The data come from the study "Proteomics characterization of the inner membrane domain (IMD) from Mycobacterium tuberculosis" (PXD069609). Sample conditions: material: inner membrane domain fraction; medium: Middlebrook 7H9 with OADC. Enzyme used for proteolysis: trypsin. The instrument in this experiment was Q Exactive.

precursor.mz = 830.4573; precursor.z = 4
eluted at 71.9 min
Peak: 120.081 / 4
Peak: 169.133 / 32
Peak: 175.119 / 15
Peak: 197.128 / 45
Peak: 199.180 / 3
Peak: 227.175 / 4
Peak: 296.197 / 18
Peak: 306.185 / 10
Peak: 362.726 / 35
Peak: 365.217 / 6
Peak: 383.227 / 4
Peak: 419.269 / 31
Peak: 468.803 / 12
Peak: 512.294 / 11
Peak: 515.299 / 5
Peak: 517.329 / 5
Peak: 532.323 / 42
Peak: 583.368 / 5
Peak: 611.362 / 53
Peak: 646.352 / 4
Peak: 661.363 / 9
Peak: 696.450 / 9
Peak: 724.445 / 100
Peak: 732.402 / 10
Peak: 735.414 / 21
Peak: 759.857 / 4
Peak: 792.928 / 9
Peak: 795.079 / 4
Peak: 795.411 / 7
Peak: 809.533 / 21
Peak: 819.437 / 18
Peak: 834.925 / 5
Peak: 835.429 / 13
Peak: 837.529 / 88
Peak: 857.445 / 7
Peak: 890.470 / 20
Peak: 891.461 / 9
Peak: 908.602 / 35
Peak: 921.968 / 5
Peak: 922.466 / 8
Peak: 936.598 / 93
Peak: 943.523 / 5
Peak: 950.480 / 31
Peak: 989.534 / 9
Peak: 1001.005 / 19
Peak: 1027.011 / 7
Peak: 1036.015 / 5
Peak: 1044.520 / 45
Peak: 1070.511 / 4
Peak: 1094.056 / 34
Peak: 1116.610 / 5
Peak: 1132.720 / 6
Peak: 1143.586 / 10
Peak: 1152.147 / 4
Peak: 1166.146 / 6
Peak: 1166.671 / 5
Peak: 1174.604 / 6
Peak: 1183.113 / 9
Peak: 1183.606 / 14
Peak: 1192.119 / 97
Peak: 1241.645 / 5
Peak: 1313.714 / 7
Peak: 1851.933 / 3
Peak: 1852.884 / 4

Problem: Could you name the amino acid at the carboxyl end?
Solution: The residue is arginine (R).

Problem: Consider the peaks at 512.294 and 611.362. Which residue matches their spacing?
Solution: The difference is 99.068, which corresponds to valine (V), residue mass 99.068.

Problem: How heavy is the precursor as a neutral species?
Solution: The value is 3317.800 Da, the product of (m/z − 1.00728) and 4.

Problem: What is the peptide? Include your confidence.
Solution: RGVGAAVLIVPVVSTGEEDRPGAVVASAEPFLR (almost certain)

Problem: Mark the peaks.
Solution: b8 (724.445), y23^2 (1192.119), b10 (936.598), b9 (837.529), b7 (611.362), int VP (197.128), y20^2 (1044.520), y4 (532.323), b8^2 (362.726), a10 (908.602), y21^2 (1094.056), int VP-CO (169.133), b9^2 (419.269), y18^2 (950.480), a9 (809.533), y14^2 (735.414), y8 (890.470), y19^2 (1001.005), int VPV (296.197), y7 (819.437), y1 (175.119), y23-NH3^2 (1183.606), b10^2 (468.803), b6 (512.294), y22^2 (1143.586), y6 (732.402), b7^2 (306.185), y5 (661.363), y15^2 (792.928), y8+i (891.461), y9 (989.534), a8 (696.450), y23-H2O^2 (1183.113), y17^2+i (922.466), y23^3+i (795.411), y13 (1313.714), y16^2 (857.445), b12 (1132.720), y4-NH3 (515.299), a7 (583.368), b11^2 (517.329), y17^2 (921.968), y20-NH3^2 (1036.015), y24^2 (1241.645), int LI (227.175), y23^3 (795.079), Imm-F (120.081), int PVVS (383.227), int LI-CO (199.180)

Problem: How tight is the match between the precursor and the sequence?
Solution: The mass error is -2.9 ppm, as the calculated m/z is 830.4597.

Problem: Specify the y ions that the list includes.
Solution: y1, y4, y5, y6, y7, y8, y9, y13, y14, y15, y16, y17, y18, y19, y20, y21, y22, y23 and y24.